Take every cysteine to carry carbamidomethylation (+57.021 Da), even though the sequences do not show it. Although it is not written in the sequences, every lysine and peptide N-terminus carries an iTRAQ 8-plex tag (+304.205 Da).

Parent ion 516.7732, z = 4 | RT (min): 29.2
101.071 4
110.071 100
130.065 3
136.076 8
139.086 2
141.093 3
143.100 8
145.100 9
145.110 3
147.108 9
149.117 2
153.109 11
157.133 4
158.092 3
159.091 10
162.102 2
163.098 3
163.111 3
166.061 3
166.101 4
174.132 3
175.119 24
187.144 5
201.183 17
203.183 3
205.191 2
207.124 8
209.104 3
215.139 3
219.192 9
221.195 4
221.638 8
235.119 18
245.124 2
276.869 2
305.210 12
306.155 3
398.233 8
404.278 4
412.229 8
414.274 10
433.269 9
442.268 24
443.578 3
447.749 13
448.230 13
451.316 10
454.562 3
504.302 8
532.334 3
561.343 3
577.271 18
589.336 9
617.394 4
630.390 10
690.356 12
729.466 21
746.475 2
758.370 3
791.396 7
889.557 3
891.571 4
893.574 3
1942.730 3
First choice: HFPHAIEHTIEWSR - very strong
Modified residues: only the fixed ones
Elemental formula: C88[13C]7H138N27[15N]O24
Theoretical neutral mass: 2063.0644 Da
Source protein: Ubiquitin-activating enzyme E1 C-terminal domain-containing protein (PCOR1329_LOCUS72608, A0ABN9X1U1)
Position in protein: 221-234
Neutral mass: 2063.064 Da
Fragment ions: 110.071 = imm(H); 442.268 = b(1); 175.119 = y(1); 235.119 = int(PH); 577.271 = y(4); 448.230 = y(3); 447.749 = b(5)^2; 305.210 = tag ion; 690.356 = y(5); 414.274 = a(1); 159.091 = imm(W); 589.336 = b(2); 412.229 = b(4)^2; 221.638 = b(1)^2; 207.124 = int(PH-CO); 791.396 = y(6); 187.144 = int(TI-CO); 209.104 = int(HA); 306.155 = int(PHA); 215.139 = int(TI); 158.092 = y(1)-NH3; 561.343 = a(2); 245.124 = y(2)-NH3

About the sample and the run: The sample under study is from Prorocentrum donghaiense. Conditions of this sample: material: cells; medium: K medium in filtered seawater (30 psu); itraq mix: 19, 22, 25 and 28 °C, two biological replicates each. Peptides were generated by digestion with trypsin. Instrument: Q Exactive, HCD.